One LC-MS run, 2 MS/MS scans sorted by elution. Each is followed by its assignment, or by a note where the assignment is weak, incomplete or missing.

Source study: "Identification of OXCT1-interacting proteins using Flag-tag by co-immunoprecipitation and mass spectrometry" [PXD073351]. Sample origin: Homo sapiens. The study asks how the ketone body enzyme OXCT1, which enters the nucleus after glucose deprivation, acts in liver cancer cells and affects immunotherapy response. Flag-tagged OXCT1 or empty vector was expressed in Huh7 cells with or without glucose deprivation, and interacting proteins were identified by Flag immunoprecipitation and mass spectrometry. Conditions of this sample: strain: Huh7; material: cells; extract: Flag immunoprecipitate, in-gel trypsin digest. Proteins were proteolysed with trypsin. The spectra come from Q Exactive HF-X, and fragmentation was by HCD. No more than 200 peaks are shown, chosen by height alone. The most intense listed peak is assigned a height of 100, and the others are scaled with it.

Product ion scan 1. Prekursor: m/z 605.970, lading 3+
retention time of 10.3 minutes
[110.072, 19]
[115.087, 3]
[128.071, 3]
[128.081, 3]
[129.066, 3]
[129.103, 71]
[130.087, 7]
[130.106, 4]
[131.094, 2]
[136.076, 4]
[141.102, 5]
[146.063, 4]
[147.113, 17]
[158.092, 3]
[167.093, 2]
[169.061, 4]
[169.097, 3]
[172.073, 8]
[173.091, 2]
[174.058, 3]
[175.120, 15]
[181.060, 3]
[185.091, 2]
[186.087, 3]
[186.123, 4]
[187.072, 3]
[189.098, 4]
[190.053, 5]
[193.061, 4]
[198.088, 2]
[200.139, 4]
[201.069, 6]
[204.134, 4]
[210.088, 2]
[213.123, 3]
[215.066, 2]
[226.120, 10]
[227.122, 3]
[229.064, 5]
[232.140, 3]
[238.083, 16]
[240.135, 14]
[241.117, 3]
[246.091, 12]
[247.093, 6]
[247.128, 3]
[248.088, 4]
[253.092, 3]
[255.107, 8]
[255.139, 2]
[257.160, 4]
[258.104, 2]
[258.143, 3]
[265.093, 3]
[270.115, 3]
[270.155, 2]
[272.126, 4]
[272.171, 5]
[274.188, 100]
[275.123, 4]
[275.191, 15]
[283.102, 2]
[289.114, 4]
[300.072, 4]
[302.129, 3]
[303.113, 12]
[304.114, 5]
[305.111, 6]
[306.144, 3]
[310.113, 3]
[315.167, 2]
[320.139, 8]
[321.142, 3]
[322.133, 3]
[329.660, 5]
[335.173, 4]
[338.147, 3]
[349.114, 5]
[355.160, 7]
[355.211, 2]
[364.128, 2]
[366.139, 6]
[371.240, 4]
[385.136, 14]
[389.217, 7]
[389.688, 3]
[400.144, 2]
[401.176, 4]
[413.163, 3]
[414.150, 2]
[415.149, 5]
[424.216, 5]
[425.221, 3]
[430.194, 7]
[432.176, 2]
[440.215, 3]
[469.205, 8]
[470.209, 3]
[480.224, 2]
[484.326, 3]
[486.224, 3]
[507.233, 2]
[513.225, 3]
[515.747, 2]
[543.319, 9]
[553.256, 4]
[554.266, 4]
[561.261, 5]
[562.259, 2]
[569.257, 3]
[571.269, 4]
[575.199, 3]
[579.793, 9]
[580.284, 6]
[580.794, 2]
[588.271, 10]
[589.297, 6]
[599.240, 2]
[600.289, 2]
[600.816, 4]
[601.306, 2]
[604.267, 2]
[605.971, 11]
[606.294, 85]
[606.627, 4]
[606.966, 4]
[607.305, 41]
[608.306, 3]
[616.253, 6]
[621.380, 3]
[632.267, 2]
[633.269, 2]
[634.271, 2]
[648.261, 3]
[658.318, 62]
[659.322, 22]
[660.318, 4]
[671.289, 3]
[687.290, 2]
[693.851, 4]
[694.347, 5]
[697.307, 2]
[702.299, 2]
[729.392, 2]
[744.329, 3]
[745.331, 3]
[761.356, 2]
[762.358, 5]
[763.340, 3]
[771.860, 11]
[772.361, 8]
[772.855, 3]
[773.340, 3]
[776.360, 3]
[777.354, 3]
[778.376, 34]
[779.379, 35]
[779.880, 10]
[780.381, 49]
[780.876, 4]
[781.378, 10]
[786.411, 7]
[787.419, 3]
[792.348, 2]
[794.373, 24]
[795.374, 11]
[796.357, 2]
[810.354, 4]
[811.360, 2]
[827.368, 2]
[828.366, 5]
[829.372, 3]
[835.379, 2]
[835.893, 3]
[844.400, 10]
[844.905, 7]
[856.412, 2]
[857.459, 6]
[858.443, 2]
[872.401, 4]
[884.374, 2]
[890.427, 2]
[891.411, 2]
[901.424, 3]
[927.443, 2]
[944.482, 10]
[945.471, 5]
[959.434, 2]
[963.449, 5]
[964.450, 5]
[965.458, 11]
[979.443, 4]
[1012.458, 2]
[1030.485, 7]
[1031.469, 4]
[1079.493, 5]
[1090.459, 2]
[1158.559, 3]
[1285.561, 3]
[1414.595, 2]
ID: KEGDGEAK[Carbamidomethyl]SAKPGDDVR
Certainty: 0.75
Neutral mass: 1814.888 Da
Peak labels: y1 +R 175.120 | y2 +V 274.188 | y3 +D 389.217 | y5 +GD 561.261 | y6 +P 658.318 | y6^2+ 329.660 | y7 +K 786.411 | y8 +A 857.459 | y9 +S 944.482 | y11^2+ +AK[Carbamidomethyl] 600.816 | y13^2+ +GE 693.851 | y16^2+ +EGD 844.400 | b2 +KE 258.143 | b3 +G 315.167 | b4 +D 430.194 | b6 +GE 616.253 | b7 +A 687.290 | b8 +K[Carbamidomethyl] 872.401 | b9 +S 959.434 | b9^2+ 480.224 | b10 +A 1030.485 | b10^2+ 515.747 | b11 +K 1158.559 | b11^2+ 579.793 | b15^2+ 771.860 | y1-NH3 158.092 | y2-NH3 257.160 | y4-H2O 486.224 | y5-H2O^2+ 272.126 | y9-NH3 927.443 | y16-H2O^2+ 835.379 | y16-NH3^2+ 835.893 | b2-H2O 240.135 | b2-NH3 241.117 | b4-NH3 413.163 | b5-H2O 469.205 | b6-NH3 599.240 | b10-H2O 1012.458 | b10-NH3^2+ 507.233 | b11-NH3^2+ 571.269 | b15-NH3^2+ 763.340 | prec-NH3^3+ 600.289 | prec^3+ 605.971 | int(PGDD) 385.136 | y2 isotope 275.191 | b5-H2O isotope 470.209 | y6 isotope 659.322 | y13^2+ isotope 694.347 | b15^2+ isotope 772.361 | y7 isotope 787.419 | y16^2+ isotope 844.905

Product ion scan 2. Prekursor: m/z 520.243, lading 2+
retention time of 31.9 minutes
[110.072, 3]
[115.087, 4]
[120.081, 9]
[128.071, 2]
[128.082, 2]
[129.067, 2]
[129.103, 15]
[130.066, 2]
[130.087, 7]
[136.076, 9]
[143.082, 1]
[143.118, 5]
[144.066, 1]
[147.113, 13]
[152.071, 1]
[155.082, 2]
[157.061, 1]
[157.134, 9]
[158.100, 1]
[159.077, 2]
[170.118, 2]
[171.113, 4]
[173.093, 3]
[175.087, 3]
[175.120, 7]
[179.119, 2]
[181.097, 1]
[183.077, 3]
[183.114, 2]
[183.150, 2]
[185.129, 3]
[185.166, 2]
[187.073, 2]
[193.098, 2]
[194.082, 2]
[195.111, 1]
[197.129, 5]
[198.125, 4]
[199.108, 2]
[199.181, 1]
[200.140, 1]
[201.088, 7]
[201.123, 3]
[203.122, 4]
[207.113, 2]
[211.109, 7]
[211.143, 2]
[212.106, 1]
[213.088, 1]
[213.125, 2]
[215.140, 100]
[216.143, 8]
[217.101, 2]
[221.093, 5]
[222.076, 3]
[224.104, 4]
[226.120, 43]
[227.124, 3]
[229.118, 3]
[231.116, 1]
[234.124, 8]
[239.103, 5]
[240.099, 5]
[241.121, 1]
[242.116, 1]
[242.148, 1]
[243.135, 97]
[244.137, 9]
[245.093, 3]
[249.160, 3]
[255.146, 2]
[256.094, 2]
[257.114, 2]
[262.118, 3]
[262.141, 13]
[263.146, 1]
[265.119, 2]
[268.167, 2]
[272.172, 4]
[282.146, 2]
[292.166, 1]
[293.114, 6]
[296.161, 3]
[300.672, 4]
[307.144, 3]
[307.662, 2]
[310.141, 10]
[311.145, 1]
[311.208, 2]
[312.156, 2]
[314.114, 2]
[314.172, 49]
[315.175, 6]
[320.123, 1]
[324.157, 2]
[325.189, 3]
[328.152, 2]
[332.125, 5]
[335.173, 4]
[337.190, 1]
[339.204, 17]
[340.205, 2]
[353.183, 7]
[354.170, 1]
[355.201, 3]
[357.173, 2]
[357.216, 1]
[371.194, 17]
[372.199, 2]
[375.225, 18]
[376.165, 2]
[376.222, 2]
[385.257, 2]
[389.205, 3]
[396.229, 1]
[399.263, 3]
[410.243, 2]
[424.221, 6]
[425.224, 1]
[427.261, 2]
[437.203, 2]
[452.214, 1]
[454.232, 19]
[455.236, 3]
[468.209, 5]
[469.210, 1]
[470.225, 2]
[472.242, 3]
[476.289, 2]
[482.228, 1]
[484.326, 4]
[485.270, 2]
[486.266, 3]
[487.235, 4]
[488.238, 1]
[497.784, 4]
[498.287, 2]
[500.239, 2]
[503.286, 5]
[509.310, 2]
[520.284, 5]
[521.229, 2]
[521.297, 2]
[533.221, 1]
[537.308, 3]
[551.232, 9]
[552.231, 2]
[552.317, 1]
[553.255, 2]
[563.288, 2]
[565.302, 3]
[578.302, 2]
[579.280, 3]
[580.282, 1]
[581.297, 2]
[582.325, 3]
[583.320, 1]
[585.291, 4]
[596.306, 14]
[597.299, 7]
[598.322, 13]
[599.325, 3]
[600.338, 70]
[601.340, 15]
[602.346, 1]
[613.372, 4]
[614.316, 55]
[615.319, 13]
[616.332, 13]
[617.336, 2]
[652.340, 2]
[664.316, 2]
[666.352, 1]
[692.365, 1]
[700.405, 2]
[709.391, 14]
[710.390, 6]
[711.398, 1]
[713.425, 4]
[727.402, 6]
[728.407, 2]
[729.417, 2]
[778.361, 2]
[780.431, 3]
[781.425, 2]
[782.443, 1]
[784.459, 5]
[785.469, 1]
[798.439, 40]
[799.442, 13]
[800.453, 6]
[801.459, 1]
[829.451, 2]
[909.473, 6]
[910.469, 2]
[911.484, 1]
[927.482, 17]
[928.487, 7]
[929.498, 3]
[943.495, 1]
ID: NFNLPM[Oxidation]C[Carbamidomethyl]K
Certainty: 0.35
Other contenders: NFNLP[Oxidation]MC[Carbamidomethyl]K, 0.05
Neutral mass: 1038.471 Da
Peak labels (best match): y1 +K 147.113 | y2 +C[Carbamidomethyl] 307.144 | y4 +PM[Oxidation] 551.232 | y5 +L 664.316 | y6 +N 778.361 | b2 +NF 262.118 | b3 +N 376.165 | y1-H2O 129.103 | y1-NH3 130.087 | y4-CH4SO 487.235 | y4-H2O 533.221 | b2-NH3 245.093 | a2 234.124 | prec-CH4SO^2+ 488.238 | imm(F) 120.081 | y4 isotope 552.231